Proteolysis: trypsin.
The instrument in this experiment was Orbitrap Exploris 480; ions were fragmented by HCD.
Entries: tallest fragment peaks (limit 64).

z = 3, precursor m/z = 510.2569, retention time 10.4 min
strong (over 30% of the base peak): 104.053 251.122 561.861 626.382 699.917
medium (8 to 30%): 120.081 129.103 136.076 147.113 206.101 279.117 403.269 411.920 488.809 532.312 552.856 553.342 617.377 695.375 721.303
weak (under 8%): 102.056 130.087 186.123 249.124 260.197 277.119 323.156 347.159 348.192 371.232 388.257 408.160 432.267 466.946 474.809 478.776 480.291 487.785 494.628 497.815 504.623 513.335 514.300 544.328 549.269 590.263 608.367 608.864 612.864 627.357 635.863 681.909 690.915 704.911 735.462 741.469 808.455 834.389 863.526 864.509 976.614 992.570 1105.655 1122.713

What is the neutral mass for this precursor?
In daltons, 1527.749, from (m/z − 1.00728) × 3.

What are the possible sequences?
M[Oxidation]QKGEMLYEGKAK (fairly high); alternatively MQKGEM[Oxidation]LYEGKAK (very low)
The doubt is over which residue is modified.

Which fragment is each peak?
102.056,imm E
104.053,imm M
129.103,y1-H2O
130.087,y1-NH3
136.076,imm Y
147.113,y1
348.192,y6(2+)
403.269,y4
514.300,y5-H2O
532.312,y5
590.263,b5
695.375,y6
721.303,b6
808.455,y7
834.389,b7

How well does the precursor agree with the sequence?
We calculate m/z 510.2548, so the error is +4.1 ppm.

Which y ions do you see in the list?
y1, y4, y5, y6 and y7.